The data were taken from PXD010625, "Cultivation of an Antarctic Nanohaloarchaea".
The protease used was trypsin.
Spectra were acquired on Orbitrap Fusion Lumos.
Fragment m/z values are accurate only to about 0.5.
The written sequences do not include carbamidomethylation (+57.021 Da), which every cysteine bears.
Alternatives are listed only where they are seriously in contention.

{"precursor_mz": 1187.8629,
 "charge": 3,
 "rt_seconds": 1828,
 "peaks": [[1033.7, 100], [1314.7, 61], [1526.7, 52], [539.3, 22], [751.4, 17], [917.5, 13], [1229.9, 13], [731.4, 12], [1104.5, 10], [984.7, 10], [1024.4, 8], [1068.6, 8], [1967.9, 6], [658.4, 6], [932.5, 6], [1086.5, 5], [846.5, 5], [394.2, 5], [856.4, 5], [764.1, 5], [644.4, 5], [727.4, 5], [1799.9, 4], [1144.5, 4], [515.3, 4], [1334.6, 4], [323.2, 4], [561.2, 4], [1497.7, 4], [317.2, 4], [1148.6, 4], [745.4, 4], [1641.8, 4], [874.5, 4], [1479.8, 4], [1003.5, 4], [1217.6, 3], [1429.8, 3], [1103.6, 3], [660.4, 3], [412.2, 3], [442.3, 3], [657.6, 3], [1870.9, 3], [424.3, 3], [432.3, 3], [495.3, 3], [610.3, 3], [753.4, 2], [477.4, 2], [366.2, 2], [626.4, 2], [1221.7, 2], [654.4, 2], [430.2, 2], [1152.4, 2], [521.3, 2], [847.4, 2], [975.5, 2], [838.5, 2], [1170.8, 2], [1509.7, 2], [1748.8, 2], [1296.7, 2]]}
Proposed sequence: DVTQAETEETPGPAAPPAGTDPDPNADADAVEDAAR
Probability: 99%
Mods: none
Formula: C146H225N41O63
Calculated mass: 3560.5663 Da
Matched intensity: 54%
Cleavages seen: 23 of 35
What each peak is: 317.2 = y3+; 366.2 = y7++; 432.3 = y4+; 515.3 = b5+; 561.2 = y5+; 626.4 = b6-H2O+; 644.4 = b6+; 660.4 = y6+; 727.4 = b7-H2O+; 731.4 = y7+; 745.4 = b7+; 764.1 = y15++; 856.4 = b8-H2O+; 874.5 = b8+; 917.5 = y9+; 984.7 = y20++; 1003.5 = b9+; 1024.4 = y21-H2O++ or y21-NH3++; 1068.6 = y22++; 1103.6 = y11+; 1104.5 = b10+; 1217.6 = y12+; 1229.9 = y26++; 1314.7 = y13+; 1429.8 = y14+; 1497.7 = b15+; 1526.7 = y15+; 1641.8 = y16+; 1799.9 = y18+; 1870.9 = y19+; 1967.9 = y20+